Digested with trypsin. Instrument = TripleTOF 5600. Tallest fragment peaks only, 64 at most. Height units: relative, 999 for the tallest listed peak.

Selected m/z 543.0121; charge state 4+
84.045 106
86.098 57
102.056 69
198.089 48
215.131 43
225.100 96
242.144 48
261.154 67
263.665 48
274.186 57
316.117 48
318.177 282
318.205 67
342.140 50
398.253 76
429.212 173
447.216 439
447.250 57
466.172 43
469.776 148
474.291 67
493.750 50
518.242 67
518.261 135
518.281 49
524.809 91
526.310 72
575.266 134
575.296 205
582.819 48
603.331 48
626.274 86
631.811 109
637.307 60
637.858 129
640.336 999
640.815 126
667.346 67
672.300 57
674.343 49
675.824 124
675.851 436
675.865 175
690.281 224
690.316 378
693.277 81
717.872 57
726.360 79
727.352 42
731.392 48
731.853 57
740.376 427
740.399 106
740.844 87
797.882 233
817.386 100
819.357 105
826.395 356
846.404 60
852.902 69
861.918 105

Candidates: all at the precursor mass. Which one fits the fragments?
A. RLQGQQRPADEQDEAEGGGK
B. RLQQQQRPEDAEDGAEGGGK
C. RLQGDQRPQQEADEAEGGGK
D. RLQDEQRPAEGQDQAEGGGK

It's B: RLQQQQRPEDAEDGAEGGGK. A count of matched b and y ions gives 8 for A, 16 for B, 7 for C and 8 for D.

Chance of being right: 99%
Peak labels: 640.34 (b10++), 447.22 (y5+), 675.85 (b11++), 740.38 (b12++), 690.32 (y8+), 826.40 (b14++), 318.18 (y4+), 797.88 (b13++), 429.21 (y5-H2O+), 469.78 (b7++), 518.26 (y6+), 631.81 (b10-NH3++), 84.05 (imm E-H2O), 819.36 (y9+), 861.92 (b15++), 817.39 (b14-H2O++), 398.25 (b3+), 526.31 (b4+), 102.06 (imm E), 852.90 (b15-H2O++), 667.35 (b11-NH3++), 261.15 (y3+), 86.10 (imm L/I), 672.30 (y8-H2O+), 731.85 (b12-NH3++), 316.12 (EDA internal), 582.82 (b9++)